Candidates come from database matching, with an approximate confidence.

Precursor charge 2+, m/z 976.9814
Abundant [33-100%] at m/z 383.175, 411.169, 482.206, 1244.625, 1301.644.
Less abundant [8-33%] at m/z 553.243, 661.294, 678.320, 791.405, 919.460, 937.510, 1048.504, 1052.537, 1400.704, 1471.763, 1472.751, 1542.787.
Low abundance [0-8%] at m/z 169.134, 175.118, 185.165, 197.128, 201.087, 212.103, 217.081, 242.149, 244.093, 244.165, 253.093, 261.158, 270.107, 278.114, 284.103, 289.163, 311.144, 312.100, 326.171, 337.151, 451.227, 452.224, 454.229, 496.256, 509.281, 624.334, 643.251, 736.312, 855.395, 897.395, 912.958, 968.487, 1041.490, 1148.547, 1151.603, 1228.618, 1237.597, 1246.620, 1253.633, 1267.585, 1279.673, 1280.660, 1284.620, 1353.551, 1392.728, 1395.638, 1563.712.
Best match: C[Pyro-carbamidomethyl]PAVAAVGPVEQLPEYNR
Confidence in the match: likely, 70%
Next best: -
Neutral mass: 1951.948 Da
Ion assignments: 169.134 internal-PV-CO; 175.118 y1; 197.128 internal-PV; 242.149 internal-QL; 278.114 internal-YN; 284.103 a3; 289.163 y2; 312.100 b3; 326.171 internal-PVE; 383.175 a4; 411.169 b4; 452.224 y3; 454.229 internal-PVEQ; 482.206 b5; 553.243 b6; 661.294 y5-NH3; 678.320 y5; 791.405 y6; 919.460 y7; 1048.504 y8; 1244.625 y10; 1284.620 y11-NH3; 1301.644 y11; 1400.704 y12; 1471.763 y13; 1542.787 y14

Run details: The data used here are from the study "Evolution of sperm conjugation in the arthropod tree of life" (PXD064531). The digest was prepared with trypsin. Source instrument: Orbitrap Fusion Lumos.